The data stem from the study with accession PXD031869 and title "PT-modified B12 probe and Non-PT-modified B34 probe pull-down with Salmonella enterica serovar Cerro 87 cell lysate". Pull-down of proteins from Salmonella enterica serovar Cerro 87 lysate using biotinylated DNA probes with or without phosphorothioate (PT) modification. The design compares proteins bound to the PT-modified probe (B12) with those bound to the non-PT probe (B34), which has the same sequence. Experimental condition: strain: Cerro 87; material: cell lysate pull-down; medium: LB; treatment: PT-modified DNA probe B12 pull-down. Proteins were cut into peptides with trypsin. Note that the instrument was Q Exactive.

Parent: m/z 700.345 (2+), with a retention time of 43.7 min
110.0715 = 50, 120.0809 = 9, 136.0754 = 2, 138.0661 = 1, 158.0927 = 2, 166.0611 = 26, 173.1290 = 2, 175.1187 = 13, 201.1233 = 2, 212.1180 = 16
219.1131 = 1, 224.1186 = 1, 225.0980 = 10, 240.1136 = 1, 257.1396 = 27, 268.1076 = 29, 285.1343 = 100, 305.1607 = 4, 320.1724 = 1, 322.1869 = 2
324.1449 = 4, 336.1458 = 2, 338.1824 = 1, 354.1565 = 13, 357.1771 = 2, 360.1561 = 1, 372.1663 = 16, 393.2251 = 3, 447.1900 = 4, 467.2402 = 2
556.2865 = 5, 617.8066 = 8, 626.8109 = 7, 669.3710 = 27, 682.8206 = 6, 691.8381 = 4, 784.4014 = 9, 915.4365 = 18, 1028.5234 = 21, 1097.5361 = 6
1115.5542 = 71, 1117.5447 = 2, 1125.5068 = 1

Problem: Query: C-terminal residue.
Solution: R, that is, arginine.

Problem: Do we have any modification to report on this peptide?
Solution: Modifications to report: none.

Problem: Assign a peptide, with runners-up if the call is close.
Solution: FHSIMDIYAFR [confident]

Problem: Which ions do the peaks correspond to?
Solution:
ion	m/z
immonium H	110.0715
immonium F	120.0809
immonium Y	136.0754
y1-17	158.0927
internal SI-28	173.1290
y1	175.1187
internal SI	201.1233
internal AF	219.1131
internal HS	225.0980
a2	257.1396
b2	285.1343
y2-17	305.1607
internal HSI-18	320.1724
y2	322.1869
internal HSI	338.1824
b3-18	354.1565
internal IMD	360.1561
b3	372.1663
y3	393.2251
internal SIMD	447.1900
b4-18	467.2402
y4	556.2865
y10-18^2	617.8066
y10^2	626.8109
y5	669.3710
y6	784.4014
y7	915.4365
y8	1028.5234
y9-18	1097.5361
y9	1115.5542

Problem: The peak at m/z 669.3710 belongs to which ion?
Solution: Assignment for m/z 669.3710: y5, i.e. the last 5 residues (IYAFR), charge 1+.

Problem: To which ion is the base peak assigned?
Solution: The annotation at m/z 285.1343 is b2, which stands for the first 2 residues (FH), charge 1+.